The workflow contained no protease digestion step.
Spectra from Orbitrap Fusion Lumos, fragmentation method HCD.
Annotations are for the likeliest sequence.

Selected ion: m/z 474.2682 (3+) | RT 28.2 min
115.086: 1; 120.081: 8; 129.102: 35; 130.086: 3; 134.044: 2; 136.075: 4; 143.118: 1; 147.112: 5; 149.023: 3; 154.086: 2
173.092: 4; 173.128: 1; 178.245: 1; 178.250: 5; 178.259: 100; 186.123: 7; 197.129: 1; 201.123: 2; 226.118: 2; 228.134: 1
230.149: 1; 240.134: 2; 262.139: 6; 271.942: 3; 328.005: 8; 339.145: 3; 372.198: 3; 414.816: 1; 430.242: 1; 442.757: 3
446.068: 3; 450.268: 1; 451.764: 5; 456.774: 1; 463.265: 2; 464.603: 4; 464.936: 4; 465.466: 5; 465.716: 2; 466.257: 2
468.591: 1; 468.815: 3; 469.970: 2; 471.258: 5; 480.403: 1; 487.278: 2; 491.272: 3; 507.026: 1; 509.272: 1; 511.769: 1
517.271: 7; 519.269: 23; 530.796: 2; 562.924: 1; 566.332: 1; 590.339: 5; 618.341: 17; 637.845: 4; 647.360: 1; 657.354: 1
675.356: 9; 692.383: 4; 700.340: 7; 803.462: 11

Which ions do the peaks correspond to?
y(1) = 147.112, y(2) = 262.139, b(4) = 372.198, b(5) = 519.269, b(6) = 618.341, b(7) = 675.356, b(8) = 803.462, b(9)^2 = 451.764, b(11)^2 = 530.796, b(13)^2 = 637.845, y(1)-18 = 129.102, y(1)-17 = 130.086, b(7)-18 = 657.354, b(9)-18^2 = 442.757, a(5) = 491.272, a(6) = 590.339, a(7) = 647.360, precursor-17^3 = 468.591, F immonium = 120.081

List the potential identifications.
RAGSFVGKVSAVDK - 0.99

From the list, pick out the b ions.
b4, b5, b6, b7, b8, b9, b11 and b13.

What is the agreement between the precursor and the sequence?
Using the theoretical m/z of 474.2684, one obtains an error of -0.5 ppm.

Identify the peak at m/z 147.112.
mz=147.112; ion=y(1); description=the last residue (K), charge 1+